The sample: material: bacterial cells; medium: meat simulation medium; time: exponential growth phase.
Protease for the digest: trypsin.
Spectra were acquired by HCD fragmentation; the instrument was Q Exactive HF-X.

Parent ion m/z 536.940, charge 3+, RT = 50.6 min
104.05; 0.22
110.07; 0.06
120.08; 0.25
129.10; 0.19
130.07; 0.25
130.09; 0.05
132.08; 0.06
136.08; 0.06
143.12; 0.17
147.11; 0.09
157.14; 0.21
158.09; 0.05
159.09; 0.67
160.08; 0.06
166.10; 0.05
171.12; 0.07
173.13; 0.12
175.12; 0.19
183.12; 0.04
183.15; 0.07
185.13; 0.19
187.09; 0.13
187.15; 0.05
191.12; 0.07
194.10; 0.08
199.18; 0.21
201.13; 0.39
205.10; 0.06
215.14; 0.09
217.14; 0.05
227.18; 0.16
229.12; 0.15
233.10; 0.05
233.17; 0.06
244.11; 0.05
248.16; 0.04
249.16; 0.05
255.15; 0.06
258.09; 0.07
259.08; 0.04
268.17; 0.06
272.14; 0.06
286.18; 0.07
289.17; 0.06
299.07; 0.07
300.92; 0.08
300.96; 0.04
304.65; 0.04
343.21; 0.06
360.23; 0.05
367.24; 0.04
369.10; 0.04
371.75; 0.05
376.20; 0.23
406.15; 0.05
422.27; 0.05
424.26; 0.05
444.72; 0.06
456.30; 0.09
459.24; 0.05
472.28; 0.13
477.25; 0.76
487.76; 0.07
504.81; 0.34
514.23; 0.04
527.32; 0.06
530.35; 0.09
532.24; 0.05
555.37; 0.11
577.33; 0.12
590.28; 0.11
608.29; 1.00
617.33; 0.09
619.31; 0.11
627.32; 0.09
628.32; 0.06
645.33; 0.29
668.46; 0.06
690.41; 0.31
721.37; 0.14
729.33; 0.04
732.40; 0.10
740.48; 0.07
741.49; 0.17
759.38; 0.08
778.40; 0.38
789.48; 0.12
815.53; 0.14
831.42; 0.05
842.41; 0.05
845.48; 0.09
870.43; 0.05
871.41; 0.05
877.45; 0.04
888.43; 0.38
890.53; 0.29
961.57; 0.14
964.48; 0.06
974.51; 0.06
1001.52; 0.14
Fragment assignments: 175.12 -> y1 +R; 289.17 -> y2 +N; 376.20 -> y3 +S; 477.25 -> y4 +T; 608.29 -> y5 +M; 304.65 -> y5++; 721.37 -> y6 +I; 778.40 -> y7 +G; 964.48 -> y8 +W; 532.24 -> b5; 645.33 -> b6 +I; 831.42 -> b7 +W; 888.43 -> b8 +G; 444.72 -> b8++; 1001.52 -> b9 +I; 158.09 -> y1-NH3; 272.14 -> y2-NH3; 459.24 -> y4-H2O; 590.28 -> y5-H2O; 514.23 -> b5-H2O; 627.32 -> b6-H2O; 870.43 -> b8-H2O; 871.41 -> b8-NH3; 104.05 -> immonium M; 159.09 -> immonium W
Peptide call: KDNSSIWGIMTSNR
Probability correct: 0.99
Formula: C67H109N21O23S
Bond coverage: 9 of 13
Observed mass: 1607.798 Da
Stretches of unproven order: K1-S5
Probable second peptide in the scan: IATVISELTK [z=2] - 147.11 -> y1; 185.13 -> b2; 248.16 -> y2; 286.18 -> b3; 577.33 -> y5; 690.41 -> y6; 789.48 -> y7; 890.53 -> y8; 961.57 -> y9